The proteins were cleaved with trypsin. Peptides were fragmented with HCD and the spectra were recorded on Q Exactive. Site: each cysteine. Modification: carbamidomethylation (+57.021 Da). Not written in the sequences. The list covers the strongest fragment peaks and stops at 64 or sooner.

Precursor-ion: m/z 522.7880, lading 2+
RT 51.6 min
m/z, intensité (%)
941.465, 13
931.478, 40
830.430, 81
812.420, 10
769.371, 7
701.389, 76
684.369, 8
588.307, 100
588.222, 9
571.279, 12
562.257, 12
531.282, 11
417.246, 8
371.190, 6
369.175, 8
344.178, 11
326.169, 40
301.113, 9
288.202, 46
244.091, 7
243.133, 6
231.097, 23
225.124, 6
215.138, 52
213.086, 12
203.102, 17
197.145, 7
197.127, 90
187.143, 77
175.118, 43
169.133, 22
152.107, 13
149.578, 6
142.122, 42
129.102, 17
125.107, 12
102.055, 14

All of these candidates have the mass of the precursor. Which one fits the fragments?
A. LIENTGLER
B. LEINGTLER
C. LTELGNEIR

C fits best. Counting the matched b and y ions gives 3 for A, 4 for B and 10 for C.

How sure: very strong, 99%
Assigned peaks: 102.055: E immonium | 175.118: y1 | 187.143: a2 | 197.127: b2-H2O | 203.102: int(TE-CO) | 213.086: int(TE-H2O) | 215.138: b2 | 231.097: int(TE) | 243.133: int(EL) | 244.091: int(NE) | 288.202: y2 | 301.113: int(GNE) | 326.169: b3-H2O | 344.178: b3 | 417.246: y3 | 531.282: y4 | 571.279: y5-NH3 | 588.307: y5 | 684.369: y6-NH3 | 701.389: y6 | 812.420: y7-H2O | 830.430: y7 | 931.478: y8